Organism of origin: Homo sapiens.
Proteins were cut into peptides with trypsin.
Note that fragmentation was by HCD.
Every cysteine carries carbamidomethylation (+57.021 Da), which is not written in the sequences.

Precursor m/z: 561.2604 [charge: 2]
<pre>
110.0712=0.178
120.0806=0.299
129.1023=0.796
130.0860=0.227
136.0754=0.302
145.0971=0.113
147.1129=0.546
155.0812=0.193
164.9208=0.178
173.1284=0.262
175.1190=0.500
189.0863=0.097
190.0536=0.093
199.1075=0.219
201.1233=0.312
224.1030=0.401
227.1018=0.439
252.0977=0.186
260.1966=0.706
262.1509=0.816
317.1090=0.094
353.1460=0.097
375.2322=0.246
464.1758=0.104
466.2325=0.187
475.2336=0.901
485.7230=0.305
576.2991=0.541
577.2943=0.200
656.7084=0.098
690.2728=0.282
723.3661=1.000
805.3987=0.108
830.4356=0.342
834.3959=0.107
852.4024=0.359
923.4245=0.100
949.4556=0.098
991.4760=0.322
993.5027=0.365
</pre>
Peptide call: N[Deamidated]GPEFSNDIK
Assignment confidence: 0.99
Next best: n/a
Molecular formula: C48H72N12O19 | Monoisotopic mass: 1120.5037 Da | Precursor error: +2.3 ppm | Protein match: Transducin-like enhancer protein 1 (TLE1, Q04724) | Residues: 216-225
Peak identities:
723.3661 → y6
475.2336 → y8^2
129.1023 → y1-H2O
260.1966 → y2
147.1129 → y1
576.2991 → y5
227.1018 → internal-PE
852.4024 → y7
120.0806 → immonium F
690.2728 → internal-PEFSND
130.0860 → y1-NH3
199.1075 → internal-PE-CO
155.0812 → internal-GP
466.2325 → y8-H2O^2
252.0977 → b3-H2O
834.3959 → y7-H2O
464.1758 → internal-FSND
949.4556 → y8
317.1090 → internal-SND